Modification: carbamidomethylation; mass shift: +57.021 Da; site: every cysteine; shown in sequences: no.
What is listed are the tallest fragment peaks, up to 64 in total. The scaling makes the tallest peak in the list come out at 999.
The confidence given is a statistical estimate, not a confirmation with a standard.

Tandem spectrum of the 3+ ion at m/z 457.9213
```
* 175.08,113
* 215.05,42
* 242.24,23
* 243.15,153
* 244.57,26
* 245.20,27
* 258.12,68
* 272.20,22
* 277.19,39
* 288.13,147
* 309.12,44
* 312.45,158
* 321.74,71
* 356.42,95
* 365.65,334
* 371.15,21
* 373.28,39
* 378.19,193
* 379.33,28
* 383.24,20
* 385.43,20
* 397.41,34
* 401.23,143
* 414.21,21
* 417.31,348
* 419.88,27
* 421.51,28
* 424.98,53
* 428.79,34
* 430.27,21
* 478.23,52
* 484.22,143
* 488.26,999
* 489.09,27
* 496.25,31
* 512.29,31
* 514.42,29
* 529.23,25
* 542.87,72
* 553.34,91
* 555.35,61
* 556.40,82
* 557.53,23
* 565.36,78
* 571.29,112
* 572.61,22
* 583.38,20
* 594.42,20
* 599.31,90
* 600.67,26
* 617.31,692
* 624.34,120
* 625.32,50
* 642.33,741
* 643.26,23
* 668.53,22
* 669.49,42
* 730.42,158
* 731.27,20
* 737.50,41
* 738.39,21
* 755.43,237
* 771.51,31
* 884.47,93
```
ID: LELQSALEAEIR
Chance of being right: 99%
Lower-ranked matches: none found
Calculated mass: 1370.7405 Da
Precursor error: +1.1 ppm
Matched intensity: 79%
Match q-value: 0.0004
Precursor neutral mass: 1370.742 Da
Order not shown by the fragments: L1-E2, L3-Q4
Interpreted peaks:
```
* 175.08,113 [y1]
* 215.05,42 [?]
* 242.24,23 [?]
* 243.15,153 [b2]
* 244.57,26 [?]
* 245.20,27 [?]
* 258.12,68 [?]
* 272.20,22 [?]
* 277.19,39 [?]
* 288.13,147 [y2]
* 309.12,44 [?]
* 312.45,158 [?]
* 321.74,71 [b6++]
* 356.42,95 [?]
* 365.65,334 [y6++]
* 371.15,21 [?]
* 373.28,39 [?]
* 378.19,193 [b7++]
* 379.33,28 [?]
* 383.24,20 [?]
* 385.43,20 [?]
* 397.41,34 [?]
* 401.23,143 [y7++]
* 414.21,21 [?]
* 417.31,348 [y3]
* 419.88,27 [?]
* 421.51,28 [?]
* 424.98,53 [?]
* 428.79,34 [?]
* 430.27,21 [?]
* 478.23,52 [b9++]
* 484.22,143 [b4]
* 488.26,999 [y4]
* 489.09,27 [y4 isotope]
* 496.25,31 [?]
* 512.29,31 [?]
* 514.42,29 [?]
* 529.23,25 [?]
* 542.87,72 [b10++]
* 553.34,91 [b5-H2O]
* 555.35,61 [?]
* 556.40,82 [y10-H2O++]
* 557.53,23 [?]
* 565.36,78 [y10++]
* 571.29,112 [b5]
* 572.61,22 [?]
* 583.38,20 [?]
* 594.42,20 [?]
* 599.31,90 [b11++ or y5-H2O]
* 600.67,26 [?]
* 617.31,692 [y5]
* 624.34,120 [b6-H2O]
* 625.32,50 [?]
* 642.33,741 [b6]
* 643.26,23 [b6 isotope]
* 668.53,22 [?]
* 669.49,42 [?]
* 730.42,158 [y6]
* 731.27,20 [y6 isotope]
* 737.50,41 [?]
* 738.39,21 [?]
* 755.43,237 [b7]
* 771.51,31 [?]
* 884.47,93 [b8]
```

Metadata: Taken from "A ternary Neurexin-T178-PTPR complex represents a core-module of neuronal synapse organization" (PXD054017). Organisms in this study: Mus musculus and Rattus norvegicus. Brain or neuron membrane fractions solubilized in CL-91, affinity-purified, run briefly on SDS-PAGE, lanes cut in two sections, in-gel trypsin digest; nanoLC C18, acetic acid/acetonitrile gradient, Orbitrap Elite (CID top10) or Q Exactive HF-X (HCD top25), positive mode. Recorded for this sample: material: brain membrane fraction; treatment: affinity purification with anti-XKR6; method: Orbitrap Elite, CID top10. Proteolytic enzyme: trypsin. Fragmentation was done with CID. Expect fragment mass errors of up to 0.5 m/z.